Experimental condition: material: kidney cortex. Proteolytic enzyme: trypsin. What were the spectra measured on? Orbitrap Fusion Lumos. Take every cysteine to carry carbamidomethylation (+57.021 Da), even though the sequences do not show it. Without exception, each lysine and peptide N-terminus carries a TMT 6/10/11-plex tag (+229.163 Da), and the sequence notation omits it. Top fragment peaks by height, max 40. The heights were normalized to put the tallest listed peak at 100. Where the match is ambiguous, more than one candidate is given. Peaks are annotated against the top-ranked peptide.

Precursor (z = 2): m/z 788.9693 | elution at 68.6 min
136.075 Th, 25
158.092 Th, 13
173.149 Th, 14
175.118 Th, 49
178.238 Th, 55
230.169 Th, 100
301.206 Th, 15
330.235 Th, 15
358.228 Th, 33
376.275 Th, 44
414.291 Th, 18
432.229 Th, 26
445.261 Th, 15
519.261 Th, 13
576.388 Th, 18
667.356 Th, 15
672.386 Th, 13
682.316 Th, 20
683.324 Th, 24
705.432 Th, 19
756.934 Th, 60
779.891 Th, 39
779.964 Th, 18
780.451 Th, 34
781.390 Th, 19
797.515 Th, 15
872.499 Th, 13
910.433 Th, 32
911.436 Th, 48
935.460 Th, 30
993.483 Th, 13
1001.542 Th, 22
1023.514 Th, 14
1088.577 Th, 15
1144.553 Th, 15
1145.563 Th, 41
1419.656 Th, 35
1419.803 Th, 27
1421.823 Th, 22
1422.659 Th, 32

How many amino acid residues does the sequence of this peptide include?
It has 10 residues.

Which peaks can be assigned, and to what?
376.28 y1, 576.39 y3, 705.43 y4, 358.23 b1, 445.26 b2, 672.39 b4, 872.50 b6, 1001.54 b7, 1088.58 b8, 330.24 a1, 779.96 precursor-H2O++, 780.45 precursor-NH3++, 230.17 intact tag

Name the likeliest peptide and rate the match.
QSINTVESLK
Confidence in the match: 99%
Not ruled out: none found

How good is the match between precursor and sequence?
Since the calculated m/z is 788.9692, the error works out to +0.2 ppm.

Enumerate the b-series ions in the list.
b1, b2, b4, b6, b7 and b8.